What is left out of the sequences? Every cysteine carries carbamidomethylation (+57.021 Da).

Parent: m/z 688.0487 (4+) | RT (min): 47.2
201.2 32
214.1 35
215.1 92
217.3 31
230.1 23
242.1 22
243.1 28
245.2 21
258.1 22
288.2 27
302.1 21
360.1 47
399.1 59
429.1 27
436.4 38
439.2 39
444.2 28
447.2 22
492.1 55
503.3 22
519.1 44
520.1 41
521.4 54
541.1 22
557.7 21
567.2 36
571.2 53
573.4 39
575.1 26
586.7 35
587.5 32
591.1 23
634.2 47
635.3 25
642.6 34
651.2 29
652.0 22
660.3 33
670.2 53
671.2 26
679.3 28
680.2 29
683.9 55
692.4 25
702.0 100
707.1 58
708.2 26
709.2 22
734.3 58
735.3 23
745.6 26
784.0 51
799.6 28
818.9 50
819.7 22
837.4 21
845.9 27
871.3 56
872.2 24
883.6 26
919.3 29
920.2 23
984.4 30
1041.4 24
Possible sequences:
1) TLSPFDCYEAYTEMGIHYGDSHR, probability 0.99
Precursor error: +2.6 ppm | Share of listed intensity explained: 33% | Cleavages seen: 11 of 22 | Observed mass: 2748.166 Da | Order not shown by the fragments: T1-L2, P4-E9, A10-Y11, G15-I16, G19-D20, S21-R23
Assignments: 215.1 b2 | 302.1 b3 | 399.1 y3 | 521.4 y9^2 | 571.2 y5 | 586.7 y10^2 | 651.2 y11^2 | 702.0 y12^2 | 734.3 y6 | 735.3 y6 iso1 | 818.9 y14^2 | 845.9 b14-H2O^2 or y21^3 | 871.3 y7 | 872.2 y7 iso1 | 984.4 y8 or b8 | 1041.4 y9

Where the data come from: The biological source of the sample is Bacillus subtilis subsp. subtilis NCIB 3610 = ATCC 6051 = DSM 10. Conditions of this sample: strain: NCIB 3610; material: pellicle biofilm cells; time: 28 h. Enzyme used for proteolysis: trypsin. Fragmentation | HCD. Expect fragment mass errors of up to 0.5 m/z.